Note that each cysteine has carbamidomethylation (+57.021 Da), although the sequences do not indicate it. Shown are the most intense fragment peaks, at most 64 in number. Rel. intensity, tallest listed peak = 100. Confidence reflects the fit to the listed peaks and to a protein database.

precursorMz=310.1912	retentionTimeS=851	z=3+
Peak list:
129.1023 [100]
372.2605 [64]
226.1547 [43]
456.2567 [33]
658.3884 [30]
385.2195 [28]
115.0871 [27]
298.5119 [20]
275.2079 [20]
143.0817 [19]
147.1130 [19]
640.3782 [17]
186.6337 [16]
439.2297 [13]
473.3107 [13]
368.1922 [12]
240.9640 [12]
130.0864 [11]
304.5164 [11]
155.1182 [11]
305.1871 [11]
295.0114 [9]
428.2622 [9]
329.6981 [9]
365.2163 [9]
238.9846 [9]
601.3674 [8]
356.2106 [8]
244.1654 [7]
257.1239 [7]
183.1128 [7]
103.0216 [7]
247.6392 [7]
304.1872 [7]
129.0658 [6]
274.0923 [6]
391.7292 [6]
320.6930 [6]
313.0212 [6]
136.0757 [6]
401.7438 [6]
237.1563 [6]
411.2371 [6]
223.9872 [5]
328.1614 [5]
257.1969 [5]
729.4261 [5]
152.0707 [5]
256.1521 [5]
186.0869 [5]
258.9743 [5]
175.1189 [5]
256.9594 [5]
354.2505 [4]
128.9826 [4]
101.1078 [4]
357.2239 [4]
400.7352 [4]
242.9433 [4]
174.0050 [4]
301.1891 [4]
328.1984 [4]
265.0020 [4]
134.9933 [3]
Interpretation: KAAGGATPKK
Est. probability: 99%
Modified residues: none | Molecular formula: C40H73N13O12 | Precursor mass error: +1.7 ppm | Protein's organism: Homo sapiens
Annotated peaks: 129.10 (y1-18); 372.26 (y3); 226.15 (internal-PK); 456.26 (b6); 658.39 (y7); 385.22 (b5); 115.09 (internal-AA-28); 275.21 (y2); 143.08 (internal-AA); 147.11 (y1); 640.38 (y7-18); 186.63 (y3^2+); 439.23 (b6-17); 473.31 (y4); 368.19 (b5-17); 130.09 (y1-17); 304.52 (precursor-17^3+); 428.26 (a6); 329.70 (y7^2+); 365.22 (y8^2+); 601.37 (y6); 356.21 (y8-18^2+); 257.12 (internal-AAGG); 183.11 (b2-17); 304.19 (precursor-18^3+); 129.07 (internal-AG); 391.73 (b9^2+); 320.69 (y7-18^2+); 237.16 (y4^2+); 257.20 (y2-18); 729.43 (y8); 186.09 (internal-AGG); 354.25 (y3-18); 101.11 (a1); 357.22 (a5); 400.74 (y9^2+); 301.19 (y6^2+); 328.20 (b4)

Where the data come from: Material from Homo sapiens was analysed. Sample conditions: strain: HCC1937; material: cells; extract: HLA class I bound peptides (immunoprecipitation); method: Q Exactive. Fragmented by HCD.